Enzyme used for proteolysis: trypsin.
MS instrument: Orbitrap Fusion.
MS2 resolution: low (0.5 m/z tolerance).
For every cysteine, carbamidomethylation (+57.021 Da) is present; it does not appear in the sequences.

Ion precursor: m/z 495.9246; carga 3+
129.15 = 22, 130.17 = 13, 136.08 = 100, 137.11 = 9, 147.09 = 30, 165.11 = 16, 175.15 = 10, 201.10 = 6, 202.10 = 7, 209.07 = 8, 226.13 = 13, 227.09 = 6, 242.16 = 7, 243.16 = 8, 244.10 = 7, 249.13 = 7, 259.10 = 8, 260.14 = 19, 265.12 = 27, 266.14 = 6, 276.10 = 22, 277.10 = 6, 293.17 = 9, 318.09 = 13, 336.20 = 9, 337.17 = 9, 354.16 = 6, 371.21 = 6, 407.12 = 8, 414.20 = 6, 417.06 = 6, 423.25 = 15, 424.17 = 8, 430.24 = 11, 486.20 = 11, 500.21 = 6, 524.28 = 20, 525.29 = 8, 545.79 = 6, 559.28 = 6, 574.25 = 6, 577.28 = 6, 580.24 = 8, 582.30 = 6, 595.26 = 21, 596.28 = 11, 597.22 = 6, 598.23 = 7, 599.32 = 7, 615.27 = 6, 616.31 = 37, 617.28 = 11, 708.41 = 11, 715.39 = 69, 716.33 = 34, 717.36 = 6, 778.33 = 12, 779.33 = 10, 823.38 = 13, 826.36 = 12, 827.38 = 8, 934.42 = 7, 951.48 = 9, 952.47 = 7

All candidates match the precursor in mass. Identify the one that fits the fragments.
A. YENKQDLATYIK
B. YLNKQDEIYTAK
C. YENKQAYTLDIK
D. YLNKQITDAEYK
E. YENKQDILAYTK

Select A (YENKQDLATYIK). b and y ion matches: 13 for A, 4 for B, 9 for C, 4 for D and 9 for E.

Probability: 0.99
Labelled peaks:
147.09,y1
260.14,y2
423.25,y3
524.28,y4
595.26,y5
708.41,y6
823.38,y7
951.48,y8
293.17,b2
407.12,b3
778.33,b6
129.15,y1-H2O
242.16,y2-H2O
243.16,y2-NH3
577.28,y5-H2O
265.12,a2
136.08,Imm-Y
525.29,y4 M+1
596.28,y5 M+1
952.47,y8 M+1